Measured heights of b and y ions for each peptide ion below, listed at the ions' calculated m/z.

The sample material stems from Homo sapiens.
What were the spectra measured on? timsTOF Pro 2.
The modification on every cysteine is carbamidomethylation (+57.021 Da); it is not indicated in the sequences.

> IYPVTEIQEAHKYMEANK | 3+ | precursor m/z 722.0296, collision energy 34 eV
332.193  29 [y3],
442.221  23 [y7++],
461.235  11 [y4],
546.269  27 [y9++],
592.276  16 [y5],
610.790  44 [y10++],
731.361  26 [y12++],
755.339  7 [y6],
795.883  22 [y13++],
846.406  47 [y14++],
883.434  5 [y7],
895.941  32 [y15++],
944.467  100 [y16++],
1025.999  6 [y17++],
1220.573  30 [y10],
1348.631  13 [y11],
1461.715  12 [y12]

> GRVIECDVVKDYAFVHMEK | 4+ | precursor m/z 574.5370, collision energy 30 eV
395.699  59 [y6++],
407.196  12 [y3],
426.282  34 [b4],
544.255  10 [y4],
555.325  100 [b5],
634.311  53 [y10++],
636.324  50 [b11++],
643.323  67 [y5],
715.356  25 [b6],
717.856  49 [b12++],
790.392  22 [y6],
830.383  52 [b7],
861.429  24 [y7],
929.451  28 [b8],
1010.493  45 [b17++],
1028.519  37 [b9],
1156.614  45 [b10],
1271.641  56 [b11]

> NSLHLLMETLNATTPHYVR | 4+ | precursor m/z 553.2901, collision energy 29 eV
287.658  77 [y4++],
336.185  82 [y5++],
386.709  68 [y6++],
437.251  19 [y3],
452.225  64 [b4],
529.773  42 [y9++],
565.309  47 [b5],
574.310  100 [y4],
669.348  62 [b12++],
671.362  70 [y5],
678.393  59 [b6],
772.410  21 [y6],
809.434  9 [b7],
873.458  56 [y7],
938.476  29 [b8],
944.495  12 [y8],
1039.524  12 [b9],
1058.538  36 [y9]

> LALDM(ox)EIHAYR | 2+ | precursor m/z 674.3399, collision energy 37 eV
338.182  67 [y2],
409.219  68 [y3],
546.278  100 [y4],
659.362  81 [y5],
788.405  71 [y6],
935.440  67 [y7],
1010.498  17 [b9],
1050.467  14 [y8]